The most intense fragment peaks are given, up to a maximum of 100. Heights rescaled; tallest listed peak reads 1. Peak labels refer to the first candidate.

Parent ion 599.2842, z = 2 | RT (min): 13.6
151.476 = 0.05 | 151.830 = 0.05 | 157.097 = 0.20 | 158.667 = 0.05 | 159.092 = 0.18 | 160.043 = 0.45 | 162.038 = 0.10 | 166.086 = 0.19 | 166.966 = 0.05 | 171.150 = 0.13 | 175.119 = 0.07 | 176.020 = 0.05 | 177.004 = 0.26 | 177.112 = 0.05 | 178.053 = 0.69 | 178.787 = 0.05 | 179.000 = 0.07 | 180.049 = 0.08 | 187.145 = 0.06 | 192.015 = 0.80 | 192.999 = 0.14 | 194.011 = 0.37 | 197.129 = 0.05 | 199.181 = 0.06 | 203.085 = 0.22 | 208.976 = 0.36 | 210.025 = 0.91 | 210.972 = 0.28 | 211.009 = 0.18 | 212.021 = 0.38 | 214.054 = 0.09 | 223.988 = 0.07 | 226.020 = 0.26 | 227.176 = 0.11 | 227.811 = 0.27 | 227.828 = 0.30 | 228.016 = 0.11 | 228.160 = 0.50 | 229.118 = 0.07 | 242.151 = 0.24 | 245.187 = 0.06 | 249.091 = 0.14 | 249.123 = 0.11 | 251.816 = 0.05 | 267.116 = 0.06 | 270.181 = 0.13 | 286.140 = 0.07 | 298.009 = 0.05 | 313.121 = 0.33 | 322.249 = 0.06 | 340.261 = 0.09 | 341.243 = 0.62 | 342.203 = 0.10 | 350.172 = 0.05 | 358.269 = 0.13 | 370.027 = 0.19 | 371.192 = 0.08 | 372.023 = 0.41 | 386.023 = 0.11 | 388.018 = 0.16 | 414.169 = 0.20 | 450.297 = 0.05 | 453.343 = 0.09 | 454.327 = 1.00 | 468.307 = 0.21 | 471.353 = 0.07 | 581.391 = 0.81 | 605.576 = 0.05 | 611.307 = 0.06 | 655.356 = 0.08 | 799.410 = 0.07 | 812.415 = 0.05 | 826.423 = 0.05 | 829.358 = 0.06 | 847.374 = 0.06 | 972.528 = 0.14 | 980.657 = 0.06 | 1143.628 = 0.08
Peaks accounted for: 157.097 b2, 159.092 immonium W, 166.086 y1, 249.123 y2-CH4SO, 270.181 b3, 313.121 y2, 350.172 y3-CH4SO, 414.169 y3
Best hit: GVLQEAWTM(ox)F
Confidence: high, 90%
Modifications: oxidation on M9; Matched intensity: 9%; Cleavages seen: 5 of 9; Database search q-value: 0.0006; Precursor neutral mass: 1196.554 Da

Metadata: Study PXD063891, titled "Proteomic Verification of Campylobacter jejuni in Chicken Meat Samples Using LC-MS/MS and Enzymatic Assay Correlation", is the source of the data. The sample: material: bacterial colonies isolated from retail chicken meat; medium: selective agar, microaerobic, 37 °C; extract: whole-cell lysate, in-gel trypsin digest. Digest: trypsin. The experiment used Orbitrap Exploris 240 as its mass spectrometer.